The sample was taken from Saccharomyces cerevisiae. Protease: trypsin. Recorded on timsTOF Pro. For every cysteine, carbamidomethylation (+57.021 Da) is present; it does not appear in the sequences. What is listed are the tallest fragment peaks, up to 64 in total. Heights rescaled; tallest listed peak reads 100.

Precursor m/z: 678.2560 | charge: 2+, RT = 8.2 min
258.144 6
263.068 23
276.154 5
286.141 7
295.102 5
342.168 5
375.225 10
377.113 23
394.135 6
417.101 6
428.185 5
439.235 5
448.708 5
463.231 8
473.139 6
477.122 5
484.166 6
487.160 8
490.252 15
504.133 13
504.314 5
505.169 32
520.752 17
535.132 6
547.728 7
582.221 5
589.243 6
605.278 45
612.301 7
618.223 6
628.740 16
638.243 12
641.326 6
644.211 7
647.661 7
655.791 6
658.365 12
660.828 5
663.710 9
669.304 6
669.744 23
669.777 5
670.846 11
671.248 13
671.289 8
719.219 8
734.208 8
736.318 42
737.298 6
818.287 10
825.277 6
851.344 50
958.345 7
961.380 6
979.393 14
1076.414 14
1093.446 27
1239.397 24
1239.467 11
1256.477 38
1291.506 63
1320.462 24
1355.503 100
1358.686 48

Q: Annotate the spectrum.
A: 1355.50 [prec] | 851.34 [y7] | 605.28 [y5] | 736.32 [y6] | 505.17 [b4] | 1093.45 [y9] | 263.07 [b2] | 377.11 [b3] | 669.74 [prec-NH3 2+] | 490.25 [y4] | 979.39 [y8] | 1076.41 [y9-NH3] | 375.23 [y3] | 734.21 [b6-NH3] | 487.16 [b4-H2O] | 258.14 [y2-H2O] | 961.38 [y8-H2O] | 276.15 [y2]

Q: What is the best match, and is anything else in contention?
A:
#1 DM[Oxidation]NQDMDDVEK - confident

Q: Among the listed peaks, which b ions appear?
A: b2, b3 and b4.

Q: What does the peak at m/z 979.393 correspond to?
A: The ion at m/z 979.393 is y8, corresponding to the last 8 residues (QDMDDVEK), charge 1+.